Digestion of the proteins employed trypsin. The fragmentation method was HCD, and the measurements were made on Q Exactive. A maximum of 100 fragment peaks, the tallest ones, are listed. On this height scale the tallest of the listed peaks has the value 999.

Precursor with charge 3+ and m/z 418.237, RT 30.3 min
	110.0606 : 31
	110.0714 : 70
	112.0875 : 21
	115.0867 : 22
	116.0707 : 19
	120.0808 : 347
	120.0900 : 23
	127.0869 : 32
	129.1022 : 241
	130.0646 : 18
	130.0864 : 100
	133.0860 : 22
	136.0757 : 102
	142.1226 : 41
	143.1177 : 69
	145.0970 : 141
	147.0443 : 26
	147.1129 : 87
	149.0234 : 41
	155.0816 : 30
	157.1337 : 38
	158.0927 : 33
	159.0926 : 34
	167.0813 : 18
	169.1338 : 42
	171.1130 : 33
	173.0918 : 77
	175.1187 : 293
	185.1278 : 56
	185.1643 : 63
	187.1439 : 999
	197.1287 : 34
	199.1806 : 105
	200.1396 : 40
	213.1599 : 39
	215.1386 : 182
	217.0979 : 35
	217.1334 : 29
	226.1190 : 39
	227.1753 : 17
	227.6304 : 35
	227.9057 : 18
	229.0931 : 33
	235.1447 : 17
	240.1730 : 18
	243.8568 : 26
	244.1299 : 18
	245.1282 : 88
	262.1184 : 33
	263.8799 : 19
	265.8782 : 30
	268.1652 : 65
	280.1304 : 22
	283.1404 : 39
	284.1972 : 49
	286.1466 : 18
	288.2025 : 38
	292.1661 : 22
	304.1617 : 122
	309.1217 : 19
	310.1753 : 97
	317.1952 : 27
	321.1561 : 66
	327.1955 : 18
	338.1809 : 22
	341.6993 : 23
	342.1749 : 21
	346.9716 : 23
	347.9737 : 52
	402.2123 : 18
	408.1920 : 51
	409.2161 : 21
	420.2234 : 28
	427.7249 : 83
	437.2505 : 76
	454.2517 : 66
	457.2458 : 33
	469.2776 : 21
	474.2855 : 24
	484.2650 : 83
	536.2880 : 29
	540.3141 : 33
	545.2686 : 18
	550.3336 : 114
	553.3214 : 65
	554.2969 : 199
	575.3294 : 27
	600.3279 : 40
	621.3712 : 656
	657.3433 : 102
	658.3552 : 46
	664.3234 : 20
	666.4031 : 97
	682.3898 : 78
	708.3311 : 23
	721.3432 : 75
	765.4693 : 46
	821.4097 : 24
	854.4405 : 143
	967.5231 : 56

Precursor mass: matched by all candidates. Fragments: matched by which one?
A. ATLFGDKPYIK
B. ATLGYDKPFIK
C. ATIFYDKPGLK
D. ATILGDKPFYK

D fits best. b and y ions matched to peaks: 4 for A, 4 for B, 5 for C and 11 for D.

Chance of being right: 99%
Marked peaks: 120.0808 imm(F), 129.1022 y1-H2O, 554.2969 y4, 854.4405 y7, 145.0970 a2, 136.0757 imm(Y), 130.0864 y1-NH3, 310.1753 y2, 147.1129 y1, 484.2650 y8²⁺, 427.7249 y7²⁺, 682.3898 y5, 173.0918 b2, 268.1652 b3-H2O, 967.5231 y8, 408.1920 PFY internal, 284.1972 ILG internal, 457.2458 y3, 155.0816 b2-H2O, 536.2880 y4-H2O, 341.6993 y5²⁺, 292.1661 y2-H2O